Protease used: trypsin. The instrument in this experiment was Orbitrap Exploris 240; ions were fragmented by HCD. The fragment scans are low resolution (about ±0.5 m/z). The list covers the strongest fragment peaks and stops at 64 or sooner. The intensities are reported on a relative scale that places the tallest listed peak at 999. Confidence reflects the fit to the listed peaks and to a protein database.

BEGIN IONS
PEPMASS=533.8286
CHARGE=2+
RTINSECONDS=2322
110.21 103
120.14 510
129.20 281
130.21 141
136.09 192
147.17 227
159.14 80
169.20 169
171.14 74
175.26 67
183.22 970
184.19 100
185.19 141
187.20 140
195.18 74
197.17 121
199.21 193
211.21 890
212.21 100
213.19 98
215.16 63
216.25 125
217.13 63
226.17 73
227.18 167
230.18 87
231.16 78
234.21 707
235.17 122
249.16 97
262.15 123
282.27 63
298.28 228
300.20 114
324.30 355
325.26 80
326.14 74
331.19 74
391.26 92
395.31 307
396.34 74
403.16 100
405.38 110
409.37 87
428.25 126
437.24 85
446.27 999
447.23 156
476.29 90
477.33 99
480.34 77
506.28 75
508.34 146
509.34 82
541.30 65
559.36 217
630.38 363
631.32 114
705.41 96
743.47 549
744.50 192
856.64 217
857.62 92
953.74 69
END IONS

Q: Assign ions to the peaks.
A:
129.20 → y1-H2O+
147.17 → y1+
183.22 → a2+
211.21 → b2+
234.21 → y2+
324.30 → b3+
331.19 → y3-H2O+
409.37 → a4+
428.25 → y4-H2O+
437.24 → b4+
446.27 → y4+
447.23 → y4+ isotope
477.33 → y9++
480.34 → a5+
508.34 → b5+
541.30 → y5-H2O+
559.36 → y5+
630.38 → y6+
631.32 → y6+ isotope
743.47 → y7+
744.50 → y7+ isotope
856.64 → y8+
857.62 → y8+ isotope
953.74 → y9+

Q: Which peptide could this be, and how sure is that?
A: LPLLALPDSK (99%)

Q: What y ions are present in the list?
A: y1, y2, y4, y5, y6, y7, y8 and y9.

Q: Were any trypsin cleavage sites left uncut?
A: None present.

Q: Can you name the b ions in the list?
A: b2, b3, b4 and b5.